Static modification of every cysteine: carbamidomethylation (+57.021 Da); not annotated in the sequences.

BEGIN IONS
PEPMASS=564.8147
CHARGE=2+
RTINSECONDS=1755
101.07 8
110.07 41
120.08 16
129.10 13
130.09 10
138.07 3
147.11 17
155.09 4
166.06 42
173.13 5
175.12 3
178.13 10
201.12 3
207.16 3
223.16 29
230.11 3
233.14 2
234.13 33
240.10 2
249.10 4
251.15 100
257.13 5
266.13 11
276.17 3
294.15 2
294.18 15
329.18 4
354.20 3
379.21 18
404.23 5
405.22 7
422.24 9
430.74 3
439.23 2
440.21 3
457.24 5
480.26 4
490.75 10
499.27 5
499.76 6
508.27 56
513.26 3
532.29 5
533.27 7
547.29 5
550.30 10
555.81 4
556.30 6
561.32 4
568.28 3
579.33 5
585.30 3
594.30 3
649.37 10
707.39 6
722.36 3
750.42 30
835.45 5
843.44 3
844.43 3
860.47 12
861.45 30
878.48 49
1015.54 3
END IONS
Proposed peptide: LHQTVQQFK (0.99)
Mods: none
Protein match: Dual oxidase 1 (DUOX1, Q9NRD9)
Taxon: Homo sapiens
Order not fixed by the main ion series: none
Explained peaks: immonium Q at 101.07, immonium H at 110.07, immonium F at 120.08, y1-H2O at 129.10, y1-NH3 at 130.09, y1 at 147.11, int(TV-CO) at 173.13, int(TV) at 201.12, a2 at 223.16, int(QT) at 230.11, b2-H2O at 233.14, b2 at 251.15, int(QQ) at 257.13, int(HQ) at 266.13, y2-H2O at 276.17, y2 at 294.18, int(QTV) at 329.18, b6^2 at 354.20, b3 at 379.21, y3-H2O at 404.23, y3-NH3 at 405.22, y3 at 422.24, y7-H2O^2 at 430.74, int(QTVQ) at 457.24, b4 at 480.26, y8-H2O^2 at 499.27, y8-NH3^2 at 499.76, y8^2 at 508.27, y4-H2O at 532.29, y4-NH3 at 533.27, y4 at 550.30, prec-H2O^2 at 555.81, prec-NH3^2 at 556.30, b5-H2O at 561.32, b5 at 579.33, y5 at 649.37, b6 at 707.39, y6 at 750.42, b7 at 835.45, y7-H2O at 860.47, y7-NH3 at 861.45, y7 at 878.48, y8 at 1015.54

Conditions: The sample comes from Homo sapiens. The spectra were recorded with HCD fragmentation.